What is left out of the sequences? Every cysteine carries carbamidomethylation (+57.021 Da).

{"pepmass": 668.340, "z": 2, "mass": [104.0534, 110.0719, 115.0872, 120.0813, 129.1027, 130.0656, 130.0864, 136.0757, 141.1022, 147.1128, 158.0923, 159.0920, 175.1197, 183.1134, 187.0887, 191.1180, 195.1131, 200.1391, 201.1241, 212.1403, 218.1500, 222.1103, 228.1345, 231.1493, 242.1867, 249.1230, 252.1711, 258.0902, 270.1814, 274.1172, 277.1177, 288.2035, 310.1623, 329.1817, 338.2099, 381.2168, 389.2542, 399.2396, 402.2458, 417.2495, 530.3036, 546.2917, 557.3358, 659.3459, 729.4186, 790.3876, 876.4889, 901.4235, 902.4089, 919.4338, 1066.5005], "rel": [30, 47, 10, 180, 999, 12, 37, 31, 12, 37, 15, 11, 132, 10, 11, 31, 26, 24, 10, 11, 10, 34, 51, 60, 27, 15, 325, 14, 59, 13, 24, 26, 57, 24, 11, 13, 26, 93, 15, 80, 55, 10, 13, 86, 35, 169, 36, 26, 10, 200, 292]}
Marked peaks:
104.0534	immonium M
120.0813	immonium F
158.0923	y1-NH3
175.1197	y1
200.1391	internal-NL-CO
228.1345	internal-NL
242.1867	a2
249.1230	internal-FE-CO
252.1711	b2-H2O
270.1814	b2
277.1177	internal-FE
288.2035	y2
389.2542	a3
399.2396	b3-H2O
402.2458	y3
417.2495	b3
530.3036	y4
546.2917	b4
659.3459	y5
790.3876	y6
901.4235	y7-H2O
902.4089	y7-NH3
919.4338	y7
1066.5005	y8
Top candidate: (fo)-IKFEMEQNLR
Probability: 0.90
Other possibilities: n/a
Formula: C58H94N16O18S
Intensity explained: 55%
From protein: Keratin, type I cytoskeletal 9 (KRT9, P35527)
Protein positions: 241-250
Protein's organism: Homo sapiens
Measured neutral mass: 1334.665 Da

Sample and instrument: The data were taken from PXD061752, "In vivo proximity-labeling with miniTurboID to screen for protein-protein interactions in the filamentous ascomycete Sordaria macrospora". The sample under study is from Sordaria macrospora. Experimental condition: material: mycelium, biotin affinity-enriched proteins; medium: Biomalt maize medium. Proteins were proteolysed with trypsin. Recorded on Q Exactive HF. Peaks come from MaxQuant's processed lists, in which most multiply charged fragments are given as 1+.